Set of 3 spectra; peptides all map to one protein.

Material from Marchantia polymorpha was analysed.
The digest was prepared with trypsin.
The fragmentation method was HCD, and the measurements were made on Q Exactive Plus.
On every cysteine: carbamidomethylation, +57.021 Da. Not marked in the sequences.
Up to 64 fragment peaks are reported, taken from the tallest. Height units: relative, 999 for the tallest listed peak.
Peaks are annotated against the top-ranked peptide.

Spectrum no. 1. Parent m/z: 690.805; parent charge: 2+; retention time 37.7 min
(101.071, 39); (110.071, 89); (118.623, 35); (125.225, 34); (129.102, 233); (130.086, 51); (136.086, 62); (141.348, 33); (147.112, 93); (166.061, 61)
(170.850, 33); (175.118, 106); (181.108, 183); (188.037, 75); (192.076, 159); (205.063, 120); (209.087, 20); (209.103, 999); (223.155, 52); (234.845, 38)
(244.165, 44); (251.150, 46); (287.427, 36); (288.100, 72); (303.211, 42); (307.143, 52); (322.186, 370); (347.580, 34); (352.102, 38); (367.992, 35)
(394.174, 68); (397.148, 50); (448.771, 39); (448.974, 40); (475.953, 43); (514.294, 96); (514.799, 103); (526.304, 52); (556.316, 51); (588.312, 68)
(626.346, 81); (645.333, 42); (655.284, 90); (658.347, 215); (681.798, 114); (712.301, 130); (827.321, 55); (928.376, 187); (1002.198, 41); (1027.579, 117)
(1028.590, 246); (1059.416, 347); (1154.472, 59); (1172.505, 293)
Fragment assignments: 110.071 [immonium H] | 129.102 [y1-H2O] | 130.086 [y1-NH3] | 147.112 [y1] | 181.108 [a2] | 209.103 [b2] | 223.155 [int HI-CO] | 251.150 [int HI] | 307.143 [y2] | 322.186 [b3] | 394.174 [y3] | 655.284 [y5] | 681.798 [prec-H2O++] | 712.301 [y6] | 827.321 [y7] | 928.376 [y8] | 1059.416 [y9] | 1172.505 [y10]
Suggested sequence: AHIMTDGFNSCK, probability 0.99

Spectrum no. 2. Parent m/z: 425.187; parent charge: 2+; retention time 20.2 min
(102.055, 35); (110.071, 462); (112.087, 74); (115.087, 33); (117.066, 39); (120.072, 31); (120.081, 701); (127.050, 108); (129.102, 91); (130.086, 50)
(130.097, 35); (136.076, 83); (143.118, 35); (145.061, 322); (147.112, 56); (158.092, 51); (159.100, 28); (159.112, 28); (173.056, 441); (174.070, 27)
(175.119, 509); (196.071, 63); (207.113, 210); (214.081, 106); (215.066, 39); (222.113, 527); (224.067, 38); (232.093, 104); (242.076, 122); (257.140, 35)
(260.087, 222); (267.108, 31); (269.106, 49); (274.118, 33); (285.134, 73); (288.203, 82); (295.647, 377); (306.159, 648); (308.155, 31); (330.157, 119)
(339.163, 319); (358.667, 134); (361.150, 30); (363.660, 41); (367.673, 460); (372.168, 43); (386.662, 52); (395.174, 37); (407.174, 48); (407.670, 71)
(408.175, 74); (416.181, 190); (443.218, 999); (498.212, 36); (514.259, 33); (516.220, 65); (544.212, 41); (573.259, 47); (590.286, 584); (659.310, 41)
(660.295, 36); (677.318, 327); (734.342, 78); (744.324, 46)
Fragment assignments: 110.071 [immonium H] | 112.087 [immonium R-NH3] | 120.081 [immonium F] | 145.061 [a2] | 158.092 [y1-NH3] | 173.056 [b2] | 175.119 [y1] | 232.093 [a3] | 242.076 [b3-H2O] | 257.140 [int FH-CO] | 260.087 [b3] | 269.106 [int HM] | 285.134 [int FH] | 295.647 [y4++] | 306.159 [y2] | 330.157 [y5-H2O++] | 339.163 [y5++] | 358.667 [y6-H2O++] | 367.673 [y6++] | 372.168 [int SFH] | 416.181 [prec-H2O++] | 443.218 [y3] | 516.220 [a5] | 544.212 [b5] | 573.259 [y4-NH3] | 590.286 [y4] | 659.310 [y5-H2O] | 660.295 [y5-NH3] | 677.318 [y5] | 734.342 [y6]
Suggested sequence: DGSFHMR, probability 0.99

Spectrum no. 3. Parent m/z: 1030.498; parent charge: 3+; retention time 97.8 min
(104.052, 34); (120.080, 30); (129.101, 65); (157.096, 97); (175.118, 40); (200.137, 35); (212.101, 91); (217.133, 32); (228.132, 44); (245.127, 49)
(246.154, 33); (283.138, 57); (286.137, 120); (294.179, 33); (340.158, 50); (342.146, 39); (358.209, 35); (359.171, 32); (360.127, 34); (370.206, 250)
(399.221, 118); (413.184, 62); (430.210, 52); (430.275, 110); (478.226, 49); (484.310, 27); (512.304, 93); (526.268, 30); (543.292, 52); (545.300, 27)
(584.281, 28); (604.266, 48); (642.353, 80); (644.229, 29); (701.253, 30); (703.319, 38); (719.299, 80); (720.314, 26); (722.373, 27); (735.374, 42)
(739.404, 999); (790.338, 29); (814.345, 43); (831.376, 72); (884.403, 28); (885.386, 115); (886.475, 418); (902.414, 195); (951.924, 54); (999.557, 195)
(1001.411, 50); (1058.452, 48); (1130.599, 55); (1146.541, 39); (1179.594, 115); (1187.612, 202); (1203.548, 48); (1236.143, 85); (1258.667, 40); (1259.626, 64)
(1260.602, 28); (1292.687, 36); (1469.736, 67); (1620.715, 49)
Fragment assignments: 104.052 [immonium M] | 120.080 [immonium F] | 175.118 [y1] | 200.137 [a2] | 212.101 [int PN] | 217.133 [int PF-CO] | 228.132 [b2] | 245.127 [int PF] | 246.154 [y2] | 283.138 [int PNA] | 340.158 [int PNAG] | 342.146 [b3-NH3] | 358.209 [int PFL] | 359.171 [b3] | 370.206 [y7++] | 413.184 [b4-NH3] | 430.210 [b4] | 430.275 [y4] | 526.268 [b5-NH3] | 543.292 [b5] | 545.300 [y5] | 584.281 [int PNAGML] | 642.353 [y6] | 703.319 [b6] | 719.299 [int PFLMDD] | 722.373 [y7-NH3] | 735.374 [y14++] | 739.404 [y7] | 814.345 [b7-NH3] | 831.376 [b7] | 884.403 [b8-H2O] | 885.386 [b8-NH3] | 886.475 [y8] | 902.414 [b8] | 999.557 [y9] | 1130.599 [y10] | 1146.541 [b10] | 1187.612 [y11] | 1258.667 [y12] | 1259.626 [b11] | 1469.736 [y14] | 1620.715 [b14]
Suggested sequence: QVMALCQAPFLMDDPNAGMLFPPDAIAR, probability 0.99

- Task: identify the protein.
  Aminotransferase class I/classII large domain-containing protein (AXG93_4689s1670, A0A176WKI5).

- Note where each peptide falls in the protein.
  QVMALCQAPFLMDDPNAGMLFPPDAIAR (62-89), AHIMTDGFNSCK (368-379), DGSFHMR (439-445).

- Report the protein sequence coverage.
  They cover 10% of the protein, 47 of its 481 residues.